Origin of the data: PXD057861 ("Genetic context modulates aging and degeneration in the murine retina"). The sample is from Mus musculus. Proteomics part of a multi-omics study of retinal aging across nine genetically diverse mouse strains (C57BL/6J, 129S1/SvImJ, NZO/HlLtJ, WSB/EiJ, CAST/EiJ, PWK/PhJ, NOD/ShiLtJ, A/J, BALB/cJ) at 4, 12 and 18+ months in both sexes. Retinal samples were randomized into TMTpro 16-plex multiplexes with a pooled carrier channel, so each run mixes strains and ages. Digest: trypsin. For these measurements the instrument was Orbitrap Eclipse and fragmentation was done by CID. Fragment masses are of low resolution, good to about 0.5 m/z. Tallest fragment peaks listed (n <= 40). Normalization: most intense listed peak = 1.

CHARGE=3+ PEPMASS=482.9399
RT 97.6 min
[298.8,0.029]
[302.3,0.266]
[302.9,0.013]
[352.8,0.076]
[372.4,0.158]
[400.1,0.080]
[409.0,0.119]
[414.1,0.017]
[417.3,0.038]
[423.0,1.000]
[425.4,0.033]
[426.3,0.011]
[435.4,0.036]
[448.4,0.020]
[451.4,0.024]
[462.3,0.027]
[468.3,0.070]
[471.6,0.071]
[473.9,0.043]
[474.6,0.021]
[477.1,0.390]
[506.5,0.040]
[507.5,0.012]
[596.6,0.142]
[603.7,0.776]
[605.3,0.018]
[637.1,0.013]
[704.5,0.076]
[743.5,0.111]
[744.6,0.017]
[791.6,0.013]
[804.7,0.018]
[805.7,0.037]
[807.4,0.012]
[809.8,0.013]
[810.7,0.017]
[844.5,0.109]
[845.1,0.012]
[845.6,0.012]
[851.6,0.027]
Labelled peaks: {"b4(2+)": 423.0, "precursor-H2O(3+)": 477.1, "y5(2+)": 302.3, "b3(2+)": 372.4, "b2": 596.6, "b3": 743.5, "b4": 844.5, "y6(2+)": 352.8, "y6": 704.5, "b5(2+)": 471.6, "b1": 468.3, "y4": 506.5, "y3": 435.4, "y7": 851.6, "b3 13C": 744.6, "y4 13C": 507.5}
Matches:
- [TMTpro]-YQFTPAFLR	99%
Formula: C64[13C]7H104N14[15N]2O16
Theoretical neutral mass: 1445.7992 Da
Precursor error: -0.9 ppm
Intensity explained: 65%
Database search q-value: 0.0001
Order not shown by the fragments: F7-R9